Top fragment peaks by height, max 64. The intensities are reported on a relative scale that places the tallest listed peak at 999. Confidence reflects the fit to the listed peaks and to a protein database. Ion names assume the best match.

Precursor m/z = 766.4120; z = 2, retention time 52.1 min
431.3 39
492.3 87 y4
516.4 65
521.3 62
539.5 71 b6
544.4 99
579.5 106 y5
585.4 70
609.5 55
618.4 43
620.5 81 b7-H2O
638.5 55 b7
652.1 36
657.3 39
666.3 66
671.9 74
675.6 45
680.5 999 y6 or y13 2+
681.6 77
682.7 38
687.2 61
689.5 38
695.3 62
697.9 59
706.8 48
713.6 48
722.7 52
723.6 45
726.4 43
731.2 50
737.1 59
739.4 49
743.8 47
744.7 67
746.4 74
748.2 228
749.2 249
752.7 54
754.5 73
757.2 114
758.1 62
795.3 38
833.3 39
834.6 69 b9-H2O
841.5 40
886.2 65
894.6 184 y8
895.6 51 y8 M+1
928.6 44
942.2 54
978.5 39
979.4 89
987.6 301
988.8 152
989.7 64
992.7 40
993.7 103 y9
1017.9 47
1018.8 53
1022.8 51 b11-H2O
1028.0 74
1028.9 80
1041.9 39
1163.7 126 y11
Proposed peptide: TAPVGLVTLTSGEMR, 0.99
Modifications: none | Molecular formula: C65H114N18O22S | Precursor error: +1.2 ppm | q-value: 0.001 | Precursor neutral mass: 1530.809 Da | Order taken from the database: T1-V4, G5-L6, T8-T10, G12-R15

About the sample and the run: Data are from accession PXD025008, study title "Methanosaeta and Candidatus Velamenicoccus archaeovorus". Conditions of this sample: run type: fraction series; organism: Methanosaeta and Candidatus Velamenicoccus archaeovorus (enrichment culture); material: cells; medium: methanogenic medium with limonene as carbon source; fraction: gel slice 01. Cleaved with trypsin. How were the spectra acquired? On LTQ Orbitrap Velos, using CID. Expect fragment mass errors of up to 0.5 m/z.